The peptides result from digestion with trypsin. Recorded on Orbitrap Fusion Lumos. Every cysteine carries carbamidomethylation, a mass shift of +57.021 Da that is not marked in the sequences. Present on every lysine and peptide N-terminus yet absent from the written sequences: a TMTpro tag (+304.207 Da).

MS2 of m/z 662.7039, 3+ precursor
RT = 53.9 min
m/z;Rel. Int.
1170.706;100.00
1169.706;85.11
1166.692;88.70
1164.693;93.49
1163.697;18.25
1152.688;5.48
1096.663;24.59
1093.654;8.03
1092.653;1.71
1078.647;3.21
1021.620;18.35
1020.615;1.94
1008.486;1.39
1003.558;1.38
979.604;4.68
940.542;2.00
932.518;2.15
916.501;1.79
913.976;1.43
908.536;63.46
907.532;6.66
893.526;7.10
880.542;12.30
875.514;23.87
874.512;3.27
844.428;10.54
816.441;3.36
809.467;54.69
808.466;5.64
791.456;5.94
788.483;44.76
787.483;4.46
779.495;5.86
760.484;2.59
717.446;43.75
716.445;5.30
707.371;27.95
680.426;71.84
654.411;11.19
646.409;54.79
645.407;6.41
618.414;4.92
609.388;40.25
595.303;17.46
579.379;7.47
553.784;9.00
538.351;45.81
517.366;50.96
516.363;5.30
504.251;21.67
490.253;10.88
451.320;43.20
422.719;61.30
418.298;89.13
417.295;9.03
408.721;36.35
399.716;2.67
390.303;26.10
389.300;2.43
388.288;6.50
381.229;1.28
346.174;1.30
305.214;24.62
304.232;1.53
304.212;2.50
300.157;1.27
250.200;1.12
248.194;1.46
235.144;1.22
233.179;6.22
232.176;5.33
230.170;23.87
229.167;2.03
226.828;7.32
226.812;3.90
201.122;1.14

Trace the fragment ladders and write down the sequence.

Precursor record: m/z 662.7039 | charge 3+ | neutral mass 1985.090 Da.

Start at 19.018 (water plus a proton) and follow the y series from the C-terminus:
y1 451.320: +432.302 = K(+304.21)
y2 579.379: +128.059 = Q
y3 680.426: +101.047 = T
y4 779.495: +99.069 = V
y5 880.542: +101.047 = T
y6 979.604: +99.062 = V
From the final y ion to the full peptide (MH+): 1006.49 = a gap of unknown composition

b ladder, read from the N-terminal end, beginning with a proton (1.007):
b1 418.298: +417.291 = L/I with the terminal +304.21
b3 707.371: +289.073 = a gap that could be C(+57.02) + E
b4 844.428: +137.057 = H

From b 844.428, y 979.604 and the neutral mass: 163.07 = Y

So far the sequence reads L[gap 289.073]HYVTVTQK, with masses in place of the unread parts. L is written for L/I.

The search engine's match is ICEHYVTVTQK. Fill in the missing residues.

C(cam)E weighs 289.073, for the gap of 289.073.
The whole peptide comes to 1985.090 Da, against 1985.090 measured.

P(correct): 99%
Ions assigned: 418.298 (b1) | 680.426 (y3) | 422.719 (b4^2) | 451.320 (y1) | 707.371 (b3) | 390.303 (a1) | 305.214 (whole tag) | 504.251 (b5^2) | 595.303 (b7-H2O^2) | 880.542 (y5) | 844.428 (b4) | 553.784 (b6^2) | 579.379 (y2) | 779.495 (y4) | 979.604 (y6) | 816.441 (a4)
Probably co-isolated: LVEAASK/2 at m/z 663.42, with 517.366 (b2) | 538.351 (y2) | 609.388 (y3) | 646.409 (b3) | 717.446 (b4) | 788.483 (b5) | 809.467 (y5) | 875.514 (b6) | 908.536 (y6)